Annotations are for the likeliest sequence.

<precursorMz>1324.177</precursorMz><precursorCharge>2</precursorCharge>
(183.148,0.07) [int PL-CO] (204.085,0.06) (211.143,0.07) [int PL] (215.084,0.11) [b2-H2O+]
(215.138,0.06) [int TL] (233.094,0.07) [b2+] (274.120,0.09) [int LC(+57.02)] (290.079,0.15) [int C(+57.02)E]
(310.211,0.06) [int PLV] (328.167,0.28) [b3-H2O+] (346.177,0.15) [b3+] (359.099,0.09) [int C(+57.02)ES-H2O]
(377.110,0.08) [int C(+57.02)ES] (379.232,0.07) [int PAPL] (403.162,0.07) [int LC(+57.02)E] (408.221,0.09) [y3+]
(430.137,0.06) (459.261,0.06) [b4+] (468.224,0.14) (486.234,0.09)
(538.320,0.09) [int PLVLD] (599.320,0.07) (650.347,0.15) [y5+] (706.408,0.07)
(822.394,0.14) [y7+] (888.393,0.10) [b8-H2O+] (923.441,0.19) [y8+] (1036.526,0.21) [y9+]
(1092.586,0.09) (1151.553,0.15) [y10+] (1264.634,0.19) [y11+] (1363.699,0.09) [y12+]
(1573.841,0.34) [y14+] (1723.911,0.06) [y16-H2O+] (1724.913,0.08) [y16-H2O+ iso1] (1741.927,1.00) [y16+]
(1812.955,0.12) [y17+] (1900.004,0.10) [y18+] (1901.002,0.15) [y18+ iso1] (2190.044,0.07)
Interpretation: MTLLC(+57.02)ESAPAPLVLDLTGDLENFK [0.99]
Matched intensity: 88%
Backbone bonds with an ion: 15 of 23
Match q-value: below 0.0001
Protein: Rho GDP-dissociation inhibitor 1 (ARHGDIA, A0A671YPH1)
Location: 75-98
Neutral mass: 2646.339 Da

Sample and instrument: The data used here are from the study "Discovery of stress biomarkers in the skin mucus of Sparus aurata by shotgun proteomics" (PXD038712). Sample source (organism): Sparus aurata. The sample: material: skin mucus; treatment: hypoxia. Peptides were produced with trypsin as the protease. Acquired on Q Exactive.